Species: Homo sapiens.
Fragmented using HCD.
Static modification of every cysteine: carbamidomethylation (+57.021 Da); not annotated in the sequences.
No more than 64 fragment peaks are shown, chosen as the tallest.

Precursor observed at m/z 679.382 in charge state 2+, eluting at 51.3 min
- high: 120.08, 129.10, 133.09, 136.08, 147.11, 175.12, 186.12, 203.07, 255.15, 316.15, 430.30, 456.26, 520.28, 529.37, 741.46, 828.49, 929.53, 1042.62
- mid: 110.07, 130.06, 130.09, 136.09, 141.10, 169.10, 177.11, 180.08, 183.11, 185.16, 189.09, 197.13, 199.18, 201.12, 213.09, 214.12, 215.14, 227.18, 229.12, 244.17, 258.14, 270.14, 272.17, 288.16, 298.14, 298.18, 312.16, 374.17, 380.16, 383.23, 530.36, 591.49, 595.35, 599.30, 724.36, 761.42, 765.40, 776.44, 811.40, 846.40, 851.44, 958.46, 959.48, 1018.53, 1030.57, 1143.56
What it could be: {"SDLLTSPDVGLLK": "confident"}
Modifications: none | Formula: C60H104N14O21 | Calculated monoisotopic mass: 1356.7500 Da | Explained intensity: 51% | Protein: Transcription factor Jun (JUN, P05412) | Taxon: Homo sapiens | Observed mass: 1356.749 Da
Peak labels: 147.11 [y1 +K]; 430.30 [y4 +GLL]; 529.37 [y5 +V]; 741.46 [y7 +PD]; 828.49 [y8 +S]; 929.53 [y9 +T]; 1042.62 [y10 +L]; 203.07 [b2 +SD]; 316.15 [b3 +L]; 129.10 [y1-18]; 130.09 [y1-17]; 456.26 [y9-18^2]; 298.14 [b3-18]; 599.30 [b6-18]; 288.16 [a3]; 189.09 [int(TS)]; 197.13 [int(LT-18)]; 199.18 [int(LL-28)]; 201.12 [int(DL-28)]; 213.09 [int(PD)]; 215.14 [int(LT)]; 227.18 [int(LL)]; 229.12 [int(DL)]; 312.16 [int(PDV)]; 595.35 [int(PDVGLL)]